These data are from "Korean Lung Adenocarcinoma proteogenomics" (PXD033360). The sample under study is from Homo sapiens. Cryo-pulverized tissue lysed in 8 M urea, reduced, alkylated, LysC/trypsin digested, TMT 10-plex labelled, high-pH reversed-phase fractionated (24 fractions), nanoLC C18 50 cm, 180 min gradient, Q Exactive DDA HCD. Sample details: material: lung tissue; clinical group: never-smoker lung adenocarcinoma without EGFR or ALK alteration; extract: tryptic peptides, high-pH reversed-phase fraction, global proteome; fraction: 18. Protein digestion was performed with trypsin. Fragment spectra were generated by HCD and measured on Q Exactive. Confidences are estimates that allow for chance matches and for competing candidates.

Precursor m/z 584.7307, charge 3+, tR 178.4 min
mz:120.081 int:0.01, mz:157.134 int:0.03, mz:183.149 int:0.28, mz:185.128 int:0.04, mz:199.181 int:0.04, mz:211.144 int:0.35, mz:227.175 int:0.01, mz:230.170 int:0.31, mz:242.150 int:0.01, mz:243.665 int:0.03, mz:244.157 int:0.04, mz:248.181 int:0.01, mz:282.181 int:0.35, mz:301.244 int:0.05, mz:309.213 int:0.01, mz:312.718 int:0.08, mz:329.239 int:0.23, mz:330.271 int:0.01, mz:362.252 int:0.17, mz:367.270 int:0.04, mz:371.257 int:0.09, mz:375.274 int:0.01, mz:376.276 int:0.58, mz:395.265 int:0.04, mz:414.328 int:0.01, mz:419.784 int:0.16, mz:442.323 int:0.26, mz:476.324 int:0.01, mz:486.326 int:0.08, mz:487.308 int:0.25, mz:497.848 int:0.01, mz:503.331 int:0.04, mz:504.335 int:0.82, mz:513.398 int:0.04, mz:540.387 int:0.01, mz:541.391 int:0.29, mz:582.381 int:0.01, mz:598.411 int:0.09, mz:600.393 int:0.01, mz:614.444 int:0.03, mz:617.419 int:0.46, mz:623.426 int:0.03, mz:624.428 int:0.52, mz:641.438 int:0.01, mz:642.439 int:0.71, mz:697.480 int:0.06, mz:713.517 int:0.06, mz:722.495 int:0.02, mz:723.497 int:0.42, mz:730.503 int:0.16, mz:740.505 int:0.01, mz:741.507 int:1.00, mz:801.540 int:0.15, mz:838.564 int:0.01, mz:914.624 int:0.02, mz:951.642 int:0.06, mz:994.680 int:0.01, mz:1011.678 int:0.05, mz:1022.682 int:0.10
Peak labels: 741.507: b(5); 504.335: y(2); 642.439: b(4); 376.276: y(1); 624.428: b(4)-H2O; 617.419: y(3); 723.497: b(5)-H2O; 282.181: internal-PLA; 211.144: internal-PL; 230.170: whole tag; 541.391: b(3); 183.149: internal-PL-CO; 442.323: b(2); 487.308: y(2)-NH3; 329.239: b(1); 730.503: y(4); 801.540: y(5); 1022.682: b(8); 486.326: y(2)-H2O; 713.517: a(5); 951.642: b(7); 301.244: a(1); 1011.678: y(7); 199.181: internal-LL-CO; 185.128: internal-LA; 244.157: y(2)-NH3²⁺; 395.265: internal-PLAL; 513.398: a(3); 157.134: internal-LA-CO; 614.444: a(4); 914.624: y(6); 600.393: y(3)-NH3; 309.213: y(3)²⁺; 242.150: internal-LQ; 227.175: internal-LL; 838.564: b(6); 414.328: a(2); 994.680: a(8)
Proposed peptide: [+229.1629]-VLVTVPLALLQK[+229.1629]
Match confidence: almost certain
Mods: a TMT 6/10/11-plex tag on the N-terminus and a TMT 6/10/11-plex tag on K12
Theoretical neutral mass: 1751.1690 Da
Matched intensity: 90%
Cleavages seen: 11 of 11
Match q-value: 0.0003
From protein: Lysine-specific histone demethylase 2 (KDM1B, Q8NB78)
Location: 623-634
Species: Homo sapiens
Measured neutral mass: 1751.170 Da
Order taken from the database: none